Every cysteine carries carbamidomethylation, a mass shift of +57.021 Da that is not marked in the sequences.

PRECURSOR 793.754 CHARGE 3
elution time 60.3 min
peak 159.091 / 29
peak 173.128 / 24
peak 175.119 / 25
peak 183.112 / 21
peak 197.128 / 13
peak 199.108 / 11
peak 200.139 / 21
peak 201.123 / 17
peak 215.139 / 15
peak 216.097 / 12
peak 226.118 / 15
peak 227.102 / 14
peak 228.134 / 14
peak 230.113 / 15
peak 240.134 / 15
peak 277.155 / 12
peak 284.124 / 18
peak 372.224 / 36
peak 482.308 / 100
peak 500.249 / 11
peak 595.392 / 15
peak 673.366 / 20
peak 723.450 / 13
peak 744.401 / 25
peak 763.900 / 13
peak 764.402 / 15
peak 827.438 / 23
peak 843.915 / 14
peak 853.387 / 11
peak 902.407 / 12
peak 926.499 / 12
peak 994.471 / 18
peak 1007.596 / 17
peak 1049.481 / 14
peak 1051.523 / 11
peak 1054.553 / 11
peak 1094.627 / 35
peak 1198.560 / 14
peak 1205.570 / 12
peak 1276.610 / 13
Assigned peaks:
m/z 175.119: y1
m/z 482.308: y4
m/z 595.392: y5
m/z 723.450: y6
m/z 1007.596: y9
m/z 1094.627: y10
m/z 227.102: b2-H2O
Rank 1: [Acetyl]-TTPSTSVGDAAAALSGNLQLPPLR (prob. 90%)
Mods: acetylation on the N-terminus; Chemical formula: C102H171N29O36; Share of listed intensity explained: 29%; Bonds covered: 6 of 23; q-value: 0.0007; Observed mass: 2378.240 Da; Order taken from the database: T1-L14, G16-L18, P21-L23

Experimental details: The biological material was derived from Drosophila melanogaster. Sample conditions: material: ovary; genotype: transgenic Zucchini-TurboID; treatment: bait: Zucchini-TurboID; extract: streptavidin-enriched biotinylated peptides. Proteins were subjected to digestion with trypsin. Note that the data were acquired on Orbitrap Eclipse with HCD fragmentation.